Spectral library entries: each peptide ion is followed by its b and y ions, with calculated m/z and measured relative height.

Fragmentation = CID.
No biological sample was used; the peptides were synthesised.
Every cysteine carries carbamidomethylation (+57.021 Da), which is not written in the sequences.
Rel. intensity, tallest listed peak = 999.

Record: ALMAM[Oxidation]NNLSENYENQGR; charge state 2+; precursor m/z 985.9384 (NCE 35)
(316.17, 10) "b3", (360.20, 77) "y3", (387.21, 23) "b4", (474.24, 275) "y4", (505.22, 2) "y8²⁺", (534.24, 47) "b5",
(603.28, 355) "y5", (605.28, 21) "y10²⁺", (648.28, 40) "b6", (662.30, 1) "y11²⁺", (719.32, 8) "y12²⁺", (762.33, 77) "b7",
(766.35, 335) "y6", (792.84, 99) "y13²⁺", (828.36, 359) "y14²⁺", (875.41, 297) "b8", (880.39, 476) "y7", (893.88, 336) "y15²⁺",
(950.42, 43) "y16²⁺", (962.44, 98) "b9", (1009.43, 305) "y8", (1091.49, 115) "b10", (1096.47, 999) "y9", (1205.53, 130) "b11",
(1209.55, 240) "y10", (1323.59, 168) "y11", (1368.59, 147) "b12", (1437.64, 165) "y12", (1497.63, 125) "b13", (1584.67, 78) "y13",
(1611.68, 51) "b14", (1655.71, 38) "y14", (1739.74, 86) "b15", (1786.75, 2) "y15", (1796.76, 24) "b16"

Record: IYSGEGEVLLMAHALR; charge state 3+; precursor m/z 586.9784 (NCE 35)
(175.12, 3) "y1", (180.12, 1) "y3²⁺", (277.15, 139) "b2", (284.17, 3) "y5²⁺", (288.20, 6) "y2", (349.69, 9) "y6²⁺",
(359.24, 14) "y3", (364.19, 23) "b3", (406.23, 7) "y7²⁺", (421.21, 3) "b4", (462.78, 9) "y8²⁺", (496.30, 50) "y4",
(512.31, 25) "y9²⁺", (550.25, 16) "b5", (605.34, 70) "y11²⁺", (607.27, 8) "b6", (669.86, 18) "y12²⁺", (698.37, 142) "y13²⁺",
(698.38, 142) "y6", (700.85, 27) "b13²⁺", (736.31, 18) "b7", (736.37, 18) "b14²⁺", (741.89, 999) "y14²⁺", (792.91, 8) "b15²⁺",
(811.46, 6) "y7", (823.42, 203) "y15²⁺", (835.38, 5) "b8", (924.54, 5) "y8", (948.47, 3) "b9", (1023.61, 2) "y9",
(1061.55, 2) "b10", (1152.66, 1) "y10", (1192.59, 2) "b11", (1209.68, 1) "y11", (1263.63, 1) "b12"

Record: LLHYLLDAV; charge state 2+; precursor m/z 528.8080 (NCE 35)
(189.12, 66) "y2", (227.18, 8) "b2", (304.15, 56) "y3", (364.23, 34) "b3", (377.24, 5) "b6²⁺", (417.23, 39) "y4",
(434.75, 48) "b7²⁺", (470.27, 999) "b8²⁺", (472.27, 5) "y8²⁺", (527.30, 1) "b4", (530.32, 1) "y5", (640.38, 113) "b5",
(693.38, 18) "y6", (753.47, 245) "b6", (830.44, 13) "y7", (868.49, 231) "b7", (939.53, 396) "b8", (943.52, 2) "y8"

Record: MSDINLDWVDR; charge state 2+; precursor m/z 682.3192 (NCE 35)
(219.08, 17) "b2", (290.15, 87) "y2", (334.11, 224) "b3", (389.21, 126) "y3", (402.21, 12) "y6²⁺", (447.19, 119) "b4",
(459.23, 8) "y7²⁺", (561.23, 90) "b5", (573.28, 21) "y9²⁺", (575.29, 410) "y4", (616.80, 54) "y10²⁺", (674.32, 172) "b6",
(690.32, 516) "y5", (789.34, 153) "b7", (803.40, 365) "y6", (917.45, 999) "y7", (975.42, 72) "b8", (1030.53, 232) "y8",
(1074.49, 60) "b9", (1145.56, 181) "y9", (1189.52, 79) "b10", (1232.59, 95) "y10"

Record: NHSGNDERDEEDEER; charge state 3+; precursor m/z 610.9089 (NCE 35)
(175.12, 36) "y1", (217.11, 15) "y3²⁺", (252.11, 137) "b2", (304.16, 129) "y2", (313.12, 1) "b6²⁺", (339.14, 39) "y5²⁺",
(339.14, 39) "b3", (377.64, 5) "b7²⁺", (396.16, 4) "b4", (403.66, 5) "y6²⁺", (433.20, 99) "y3", (455.69, 17) "b8²⁺",
(461.18, 5) "y7²⁺", (510.21, 17) "b5", (513.21, 25) "b9²⁺", (539.23, 64) "y8²⁺", (548.23, 46) "y4", (577.73, 49) "b10²⁺",
(603.75, 999) "y9²⁺", (625.23, 201) "b6", (642.25, 19) "b11²⁺", (661.26, 11) "y10²⁺", (677.27, 27) "y5", (699.76, 54) "b12²⁺",
(718.28, 19) "y11²⁺", (746.79, 408) "y12²⁺", (754.28, 8) "b7", (764.28, 117) "b13²⁺", (790.31, 888) "y13²⁺", (806.32, 132) "y6",
(828.80, 100) "b14²⁺", (858.84, 4) "y14²⁺", (921.34, 13) "y7", (1025.40, 1) "b9", (1077.44, 1) "y8"

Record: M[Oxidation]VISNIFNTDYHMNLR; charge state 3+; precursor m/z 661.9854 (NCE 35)
(201.63, 17) "y3²⁺", (247.11, 93) "b2", (267.15, 6) "y4²⁺", (288.20, 14) "y2", (335.68, 13) "y5²⁺", (360.20, 150) "b3",
(402.25, 32) "y3", (417.21, 42) "y6²⁺", (447.23, 280) "b4", (474.72, 45) "y7²⁺", (533.29, 55) "y4", (561.27, 50) "b5",
(582.27, 112) "y9²⁺", (655.80, 117) "y10²⁺", (670.35, 50) "y5", (674.35, 36) "b6", (712.34, 100) "y11²⁺", (726.33, 29) "b12²⁺",
(769.36, 130) "y12²⁺", (812.88, 708) "y13²⁺", (833.41, 34) "y6", (869.42, 999) "y14²⁺", (905.42, 64) "b15²⁺", (918.96, 66) "y15²⁺",
(948.44, 31) "y7", (1036.51, 2) "b9", (1049.48, 11) "y8", (1151.54, 18) "b10", (1163.53, 12) "y9", (1310.59, 15) "y10"

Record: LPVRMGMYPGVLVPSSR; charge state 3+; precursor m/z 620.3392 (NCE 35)
(175.10, 2) "y3²⁺", (175.12, 2) "y1", (211.14, 15) "b2", (223.62, 32) "y4²⁺", (262.15, 5) "y2", (273.16, 11) "y5²⁺",
(299.18, 3) "b5²⁺", (310.21, 10) "b3", (349.18, 22) "y3", (379.23, 8) "y7²⁺", (393.21, 7) "b7²⁺", (446.24, 999) "y4",
(456.27, 485) "y9²⁺", (466.31, 85) "b4", (474.74, 91) "b8²⁺", (523.27, 63) "b9²⁺", (537.80, 91) "y10²⁺", (545.30, 423) "y5",
(551.78, 156) "b10²⁺", (597.35, 36) "b5", (601.31, 927) "b11²⁺", (603.32, 76) "y11²⁺", (631.83, 5) "y12²⁺", (654.38, 13) "b6",
(657.86, 375) "b12²⁺", (658.39, 845) "y6", (697.35, 11) "y13²⁺", (707.39, 947) "b13²⁺", (757.46, 64) "y7", (775.40, 11) "y14²⁺",
(785.42, 54) "b7", (799.43, 28) "b15²⁺", (814.48, 79) "y8", (824.94, 91) "y15²⁺", (873.46, 46) "y16²⁺", (911.53, 103) "y9",
(948.48, 320) "b8", (1074.59, 40) "y10", (1102.55, 21) "b10", (1201.62, 31) "b11", (1262.66, 4) "y12", (1314.71, 13) "b12",
(1413.77, 6) "b13"

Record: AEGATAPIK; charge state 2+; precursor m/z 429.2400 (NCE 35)
(147.11, 14) "y1", (201.09, 315) "b2", (258.11, 39) "b3", (260.20, 6) "y2", (265.17, 1) "y5²⁺", (329.15, 72) "b4",
(329.20, 72) "y7²⁺", (357.25, 56) "y3", (393.72, 38) "y8²⁺", (501.23, 20) "b6", (529.33, 202) "y5", (598.28, 2) "b7",
(600.37, 42) "y6", (657.39, 999) "y7", (711.37, 20) "b8", (786.44, 8) "y8"

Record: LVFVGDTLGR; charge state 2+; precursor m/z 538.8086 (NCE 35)
(175.12, 9) "y1", (213.16, 250) "b2", (232.14, 56) "y2", (309.66, 1) "y6²⁺", (345.22, 28) "y3", (360.23, 256) "b3",
(432.73, 585) "y8²⁺", (446.27, 53) "y4", (459.30, 285) "b4", (482.27, 20) "y9²⁺", (516.32, 69) "b5", (561.30, 113) "y5",
(618.32, 873) "y6", (631.34, 28) "b6", (717.39, 328) "y7", (732.39, 19) "b7", (845.48, 53) "b8", (864.46, 999) "y8",
(902.50, 16) "b9", (963.53, 12) "y9"